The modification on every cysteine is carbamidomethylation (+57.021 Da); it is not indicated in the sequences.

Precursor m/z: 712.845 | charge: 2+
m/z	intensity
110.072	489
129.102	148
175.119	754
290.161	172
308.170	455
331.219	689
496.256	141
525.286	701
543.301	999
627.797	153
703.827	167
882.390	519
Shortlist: {"GLHSTGDVDPDRR": "99%"}
Molecular formula: C57H93N21O22; Calculated monoisotopic mass: 1423.6804 Da; Bond coverage: 6 of 12; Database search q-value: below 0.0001; From protein: Phosphoenolpyruvate carboxykinase [GTP] (pckG, Q1DCV2); Taxon: Myxococcus xanthus; Stretches of unproven order: G1-L2, S4-T5, G6-D9, P10-D11
Peak annotations: 175.12 -> y1 | 331.22 -> y2 | 543.30 -> y4 | 627.80 -> y11 2+ | 308.17 -> b3 | 496.26 -> b5 | 882.39 -> b9 | 525.29 -> y4-H2O | 290.16 -> b3-H2O | 110.07 -> immonium H

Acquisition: Sample from Myxococcus xanthus DK 1622. Sample details: strain: DK1622 derivative. Protein cleavage by trypsin. Acquisition instrument: Q Exactive.